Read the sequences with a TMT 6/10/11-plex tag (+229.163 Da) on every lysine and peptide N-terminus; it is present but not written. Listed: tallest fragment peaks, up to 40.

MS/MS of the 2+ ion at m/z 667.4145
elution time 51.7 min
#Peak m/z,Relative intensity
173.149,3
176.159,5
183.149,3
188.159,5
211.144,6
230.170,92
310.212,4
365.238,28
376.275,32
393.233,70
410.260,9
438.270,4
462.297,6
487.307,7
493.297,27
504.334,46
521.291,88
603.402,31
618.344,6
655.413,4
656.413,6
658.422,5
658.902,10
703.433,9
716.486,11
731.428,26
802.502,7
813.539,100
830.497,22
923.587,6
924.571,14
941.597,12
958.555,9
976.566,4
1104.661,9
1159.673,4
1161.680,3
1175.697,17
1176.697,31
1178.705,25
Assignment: YQPLVQK
Posterior probability: 0.99
Modifications: only the fixed ones
Intensity explained: 82%
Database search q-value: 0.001
Protein's organism: Drosophila melanogaster
Residues the ladder does not order: none
Annotation:
| m/z | ion |
|---|---|
| 376.275 | y(1) |
| 504.334 | y(2) |
| 603.402 | y(3) |
| 716.486 | y(4) |
| 813.539 | y(5) |
| 941.597 | y(6) |
| 393.233 | b(1) |
| 521.291 | b(2) |
| 618.344 | b(3) |
| 731.428 | b(4) |
| 830.497 | b(5) |
| 958.555 | b(6) |
| 487.307 | y(2)-NH3 |
| 924.571 | y(6)-NH3 |
| 365.238 | a(1) |
| 493.297 | a(2) |
| 703.433 | a(4) |
| 802.502 | a(5) |
| 658.902 | precursor-NH3^2 |
| 183.149 | internal-PL-CO |
| 211.144 | internal-PL |
| 310.212 | internal-PLV |
| 438.270 | internal-QPLV |
| 230.170 | intact tag |

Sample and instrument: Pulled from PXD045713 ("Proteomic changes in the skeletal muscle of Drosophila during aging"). The specimen is from Drosophila melanogaster. Sample conditions: run type: fraction series; strain: w1118; material: thorax (skeletal muscle), male; mixed conditions: age 1 week and 8 weeks; fraction: 3. Proteins were subjected to digestion with trypsin. The spectra come from Orbitrap Fusion, and fragmentation was by HCD.